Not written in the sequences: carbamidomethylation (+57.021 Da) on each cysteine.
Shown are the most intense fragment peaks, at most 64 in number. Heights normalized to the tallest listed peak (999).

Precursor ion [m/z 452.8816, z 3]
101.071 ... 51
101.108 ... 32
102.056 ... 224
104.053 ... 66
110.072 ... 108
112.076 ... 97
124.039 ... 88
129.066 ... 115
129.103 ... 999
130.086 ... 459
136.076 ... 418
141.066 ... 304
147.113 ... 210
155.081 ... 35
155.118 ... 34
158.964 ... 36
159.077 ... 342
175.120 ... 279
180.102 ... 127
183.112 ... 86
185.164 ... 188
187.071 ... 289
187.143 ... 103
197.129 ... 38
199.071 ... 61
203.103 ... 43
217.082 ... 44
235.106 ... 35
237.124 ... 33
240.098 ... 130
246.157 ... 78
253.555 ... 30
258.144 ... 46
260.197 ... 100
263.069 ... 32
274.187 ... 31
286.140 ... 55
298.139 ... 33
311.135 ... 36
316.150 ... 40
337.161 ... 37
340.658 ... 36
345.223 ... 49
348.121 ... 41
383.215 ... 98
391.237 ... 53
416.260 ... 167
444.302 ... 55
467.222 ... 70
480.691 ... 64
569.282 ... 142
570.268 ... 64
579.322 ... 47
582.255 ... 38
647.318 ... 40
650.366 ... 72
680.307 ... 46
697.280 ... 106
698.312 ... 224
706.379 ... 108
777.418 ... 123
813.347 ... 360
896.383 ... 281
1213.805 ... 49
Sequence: TTIDTKDDYER, highly likely, 90%
Chemical formula: C56H89N15O24 | Mass error: +1.8 ppm | Backbone bonds with an ion: 5 of 10 | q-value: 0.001 | Protein match: Cytidylyltransferase (FUT82_00120, A0A0B7GWJ9) | Location: 197-207 | Residues the ladder does not order: I3-K6, Y9-E10
Interpreted peaks: 136.076 [Y immonium] | 175.120 [y1] | 102.056 [E immonium] | 697.280 [y5] | 467.222 [y3] | 203.103 [b2] | 582.255 [y4] | 101.108 [K immonium]

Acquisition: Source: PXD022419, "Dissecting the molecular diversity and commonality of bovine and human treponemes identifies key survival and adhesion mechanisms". The sample: material: cell pellet. For digestion, trypsin was used. Run on Q Exactive.